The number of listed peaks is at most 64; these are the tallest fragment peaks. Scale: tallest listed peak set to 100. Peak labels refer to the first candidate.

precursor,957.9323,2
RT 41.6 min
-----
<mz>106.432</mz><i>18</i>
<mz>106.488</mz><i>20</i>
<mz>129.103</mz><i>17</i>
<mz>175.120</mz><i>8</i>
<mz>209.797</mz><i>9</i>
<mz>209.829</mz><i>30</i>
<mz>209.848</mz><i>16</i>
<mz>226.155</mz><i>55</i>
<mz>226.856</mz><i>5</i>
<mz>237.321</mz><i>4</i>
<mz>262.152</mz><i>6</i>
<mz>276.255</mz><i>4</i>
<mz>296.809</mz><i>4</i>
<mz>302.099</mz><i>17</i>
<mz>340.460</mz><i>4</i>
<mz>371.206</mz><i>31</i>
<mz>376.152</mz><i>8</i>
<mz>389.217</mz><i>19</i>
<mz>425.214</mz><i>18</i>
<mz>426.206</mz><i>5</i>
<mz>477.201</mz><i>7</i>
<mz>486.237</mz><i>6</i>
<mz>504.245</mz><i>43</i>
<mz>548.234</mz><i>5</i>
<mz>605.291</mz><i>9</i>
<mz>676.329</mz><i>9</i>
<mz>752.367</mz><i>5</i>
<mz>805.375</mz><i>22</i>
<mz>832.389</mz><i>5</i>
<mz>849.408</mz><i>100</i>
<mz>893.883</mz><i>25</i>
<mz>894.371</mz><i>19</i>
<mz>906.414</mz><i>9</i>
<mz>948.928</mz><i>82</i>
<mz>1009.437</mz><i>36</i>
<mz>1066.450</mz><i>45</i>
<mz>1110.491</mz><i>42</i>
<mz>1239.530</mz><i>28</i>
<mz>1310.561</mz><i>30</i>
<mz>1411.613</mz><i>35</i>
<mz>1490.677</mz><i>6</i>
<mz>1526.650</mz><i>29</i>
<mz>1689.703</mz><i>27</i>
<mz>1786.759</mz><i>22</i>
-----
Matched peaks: 175.120 -> y1 +R, 389.217 -> y3 +VD, 504.245 -> y4 +D, 605.291 -> y5 +T, 1310.561 -> b11, 1411.613 -> b12 +T, 1526.650 -> b13 +D, 371.206 -> y3-18, 486.237 -> y4-18, 129.103 -> a2, 948.928 -> parent-18^2
Proposed peptide: GVVC[+57.0215]IDEFDKM[+15.9949]TDVDR
Chance of being right: 90%
Also possible: none close
Chemical formula: C79H127N21O30S2
Calculated mass: 1913.8499 Da
Precursor error: +0.1 ppm
Share of listed intensity explained: 33%
Protein match: DNA replication licensing factor MCM3 (MCM3, P24279)
Measured neutral mass: 1913.850 Da
Stretches of unproven order: G1-M11, V14-D15

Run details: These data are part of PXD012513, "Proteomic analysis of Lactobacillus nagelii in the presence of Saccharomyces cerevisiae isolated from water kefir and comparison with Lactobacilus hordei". The sample: organism: Liquorilactobacillus hordei; strain: TMW 1.1822; material: whole culture cells; treatment: none (single culture); time: 10 hour; medium: water kefir medium. Digestion of the proteins employed trypsin. Acquisition details: instrument Q Exactive HF, fragmentation HCD.